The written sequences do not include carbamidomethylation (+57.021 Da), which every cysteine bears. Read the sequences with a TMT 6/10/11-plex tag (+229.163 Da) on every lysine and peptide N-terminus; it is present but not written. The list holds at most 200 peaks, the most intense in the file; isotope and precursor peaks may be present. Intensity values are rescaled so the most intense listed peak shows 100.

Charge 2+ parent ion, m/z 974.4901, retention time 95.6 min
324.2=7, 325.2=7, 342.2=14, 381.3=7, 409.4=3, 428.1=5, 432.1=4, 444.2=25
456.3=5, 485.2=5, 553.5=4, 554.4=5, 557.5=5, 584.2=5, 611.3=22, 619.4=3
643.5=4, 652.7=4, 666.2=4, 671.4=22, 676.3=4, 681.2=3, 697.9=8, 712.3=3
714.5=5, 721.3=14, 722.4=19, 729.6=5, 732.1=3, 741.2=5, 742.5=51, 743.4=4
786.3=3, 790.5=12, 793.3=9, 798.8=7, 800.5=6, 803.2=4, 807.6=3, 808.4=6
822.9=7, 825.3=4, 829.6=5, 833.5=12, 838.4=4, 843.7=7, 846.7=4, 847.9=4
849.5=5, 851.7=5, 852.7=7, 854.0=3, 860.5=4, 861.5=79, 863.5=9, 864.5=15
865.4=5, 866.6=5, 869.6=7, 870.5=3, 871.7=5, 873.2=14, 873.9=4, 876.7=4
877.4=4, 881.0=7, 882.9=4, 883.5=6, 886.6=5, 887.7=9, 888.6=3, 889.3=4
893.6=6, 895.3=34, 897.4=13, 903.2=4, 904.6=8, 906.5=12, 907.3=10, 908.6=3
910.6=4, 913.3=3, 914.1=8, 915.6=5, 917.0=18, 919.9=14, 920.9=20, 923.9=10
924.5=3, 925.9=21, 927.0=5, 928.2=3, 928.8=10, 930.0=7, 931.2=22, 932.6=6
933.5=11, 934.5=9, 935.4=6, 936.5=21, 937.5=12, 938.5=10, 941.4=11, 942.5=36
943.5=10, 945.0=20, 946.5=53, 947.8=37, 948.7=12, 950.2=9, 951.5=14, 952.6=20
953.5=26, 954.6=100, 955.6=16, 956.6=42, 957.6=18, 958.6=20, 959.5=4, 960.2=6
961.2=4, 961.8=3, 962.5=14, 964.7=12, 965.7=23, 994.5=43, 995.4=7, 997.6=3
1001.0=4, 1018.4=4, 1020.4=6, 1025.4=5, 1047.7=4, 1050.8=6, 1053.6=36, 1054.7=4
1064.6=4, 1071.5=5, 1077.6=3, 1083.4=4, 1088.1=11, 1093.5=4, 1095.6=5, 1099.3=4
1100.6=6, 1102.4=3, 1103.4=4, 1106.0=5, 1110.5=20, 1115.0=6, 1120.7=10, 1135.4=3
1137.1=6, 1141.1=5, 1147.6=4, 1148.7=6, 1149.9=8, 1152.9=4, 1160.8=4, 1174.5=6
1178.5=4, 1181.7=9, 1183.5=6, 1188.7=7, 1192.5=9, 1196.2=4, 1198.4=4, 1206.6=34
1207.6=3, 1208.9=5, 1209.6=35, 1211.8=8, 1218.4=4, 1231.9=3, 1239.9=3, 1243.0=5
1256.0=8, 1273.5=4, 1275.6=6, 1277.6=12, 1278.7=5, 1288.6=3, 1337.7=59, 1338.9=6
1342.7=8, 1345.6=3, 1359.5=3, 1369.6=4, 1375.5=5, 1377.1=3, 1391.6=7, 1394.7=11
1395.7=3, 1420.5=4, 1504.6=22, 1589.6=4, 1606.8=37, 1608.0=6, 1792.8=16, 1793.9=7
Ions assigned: y2 +WH = 342.2; y4 +PD = 554.4; y5 +G = 611.3; y7 +VQ = 838.4; y8 +G = 895.3; y9 +V = 994.5; y11 +PD = 1206.6; y12 +A = 1277.6; y13 +N = 1391.6; b2 +VD = 444.2; b3 +I = 557.5; b4 +N = 671.4; b5 +A = 742.5; b7 +PD = 954.6; b8 +V = 1053.6; b10 +GV = 1209.6; b11 +Q = 1337.7; b12 +G = 1394.7; b14 +PD = 1606.8; b15 +W = 1792.8; y2-H2O = 324.2; y6-H2O = 721.3; y6-NH3 = 722.4; y8-H2O = 877.4; b7-H2O = 936.5; a5 = 714.5; a10 = 1181.7; p-H2O++ = 965.7; b5 isotope = 743.4; b7 isotope = 955.6; y9 isotope = 995.4; b8 isotope = 1054.7; y11 isotope = 1207.6; y12 isotope = 1278.7; b11 isotope = 1338.9; b12 isotope = 1395.7; b14 isotope = 1608.0; b15 isotope = 1793.9
Peptide: VDINAPDVGVQGPDWH 99%
PTMs: only the fixed ones
Error: -1.7 ppm
Explained intensity: 35%
Backbone bonds with an ion: 12 of 15
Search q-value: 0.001
Precursor neutral mass: 1946.966 Da
Order taken from the database: V1-D2, P6-D7, P13-D14

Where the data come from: The sample is from Homo sapiens. Sample details: fraction: 18. Digestion: trypsin. Which instrument and fragmentation? Orbitrap Fusion Lumos and CID. Fragment masses are of low resolution, good to about 0.5 m/z.